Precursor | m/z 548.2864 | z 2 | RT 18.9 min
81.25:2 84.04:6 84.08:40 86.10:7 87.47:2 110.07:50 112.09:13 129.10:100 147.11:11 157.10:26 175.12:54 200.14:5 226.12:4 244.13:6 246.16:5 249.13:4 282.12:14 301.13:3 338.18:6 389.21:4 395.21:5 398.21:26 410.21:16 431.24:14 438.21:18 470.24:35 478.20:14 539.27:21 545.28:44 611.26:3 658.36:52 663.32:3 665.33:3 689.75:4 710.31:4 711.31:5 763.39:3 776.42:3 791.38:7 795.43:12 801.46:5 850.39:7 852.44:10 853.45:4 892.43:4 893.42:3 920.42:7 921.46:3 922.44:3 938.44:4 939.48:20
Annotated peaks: 175.12 y1; 246.16 y2; 431.24 y4; 545.28 y5; 658.36 y6; 795.43 y7; 398.21 y7²⁺; 852.44 y8; 939.48 y9; 470.24 y9²⁺; 157.10 b2; 244.13 b3; 438.21 b5; 665.33 b7; 921.46 b10; 922.44 y9-NH3; 226.12 b3-H2O; 129.10 a2; 410.21 a5; 282.12 int SGH; 395.21 int SGHL; 84.04 immonium Q-NH3; 86.10 immonium L/I; 110.07 immonium H; 112.09 immonium R-NH3
Plausible peptides:
1. GVSGHLNGQAR: 99%
PTMs: none
Chemical formula: C44H74N18O15
Precursor error: +0.1 ppm
Share of listed intensity explained: 75%
Bond coverage: 8 of 10
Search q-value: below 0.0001
Taxon: Mus musculus

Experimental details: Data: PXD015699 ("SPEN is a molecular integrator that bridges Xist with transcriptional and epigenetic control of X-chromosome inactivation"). The sample was prepared from Mus musculus. The proteins underwent trypsin digestion. The mass spectrometer used was Q Exactive HF-X, with HCD as the fragmentation method.